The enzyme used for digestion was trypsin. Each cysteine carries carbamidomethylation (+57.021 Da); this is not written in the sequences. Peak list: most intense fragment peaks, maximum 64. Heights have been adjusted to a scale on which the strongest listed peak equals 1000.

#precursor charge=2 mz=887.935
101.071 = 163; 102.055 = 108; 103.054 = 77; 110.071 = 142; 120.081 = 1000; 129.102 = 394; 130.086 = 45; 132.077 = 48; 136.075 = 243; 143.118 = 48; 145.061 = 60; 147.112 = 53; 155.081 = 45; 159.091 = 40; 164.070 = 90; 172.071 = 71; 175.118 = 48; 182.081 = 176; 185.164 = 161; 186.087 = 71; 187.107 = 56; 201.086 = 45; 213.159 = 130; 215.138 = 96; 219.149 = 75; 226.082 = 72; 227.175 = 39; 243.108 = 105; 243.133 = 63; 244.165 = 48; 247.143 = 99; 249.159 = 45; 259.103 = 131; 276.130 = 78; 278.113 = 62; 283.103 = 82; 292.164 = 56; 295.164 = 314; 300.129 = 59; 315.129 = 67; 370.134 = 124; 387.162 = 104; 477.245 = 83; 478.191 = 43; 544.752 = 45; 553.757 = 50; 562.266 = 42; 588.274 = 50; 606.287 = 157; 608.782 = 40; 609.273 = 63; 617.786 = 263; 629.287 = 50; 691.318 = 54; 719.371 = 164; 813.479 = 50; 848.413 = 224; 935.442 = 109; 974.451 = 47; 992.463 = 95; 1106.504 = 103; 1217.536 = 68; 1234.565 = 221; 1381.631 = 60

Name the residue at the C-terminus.
Tyrosine, written Y.

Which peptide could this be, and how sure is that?
KYNAELESGNQFVLY (99%)

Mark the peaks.
182.081 y1
295.164 y2
292.164 b2
477.245 b4
606.287 b5
719.371 b6
848.413 b7
935.442 b8
992.463 b9
1106.504 b10
553.757 b10++
1234.565 b11
617.786 b11++
1381.631 b12
691.318 b12++
164.070 y1-H2O
588.274 b5-H2O
974.451 b9-H2O
544.752 b10-H2O++
1217.536 b11-NH3
608.782 b11-H2O++
609.273 b11-NH3++
145.061 internal SG
172.071 internal GN
185.164 internal VL-CO
186.087 internal NA
201.086 internal AE
213.159 internal VL
215.138 internal EL-CO
219.149 internal FV-CO
243.108 internal NQ
243.133 internal EL
247.143 internal FV
259.103 internal SGN
278.113 internal YN
300.129 internal GNQ
315.129 internal NAE
387.162 internal SGNQ
478.191 internal YNAE
101.071 imm(Q)
102.055 imm(E)
120.081 imm(F)
136.075 imm(Y)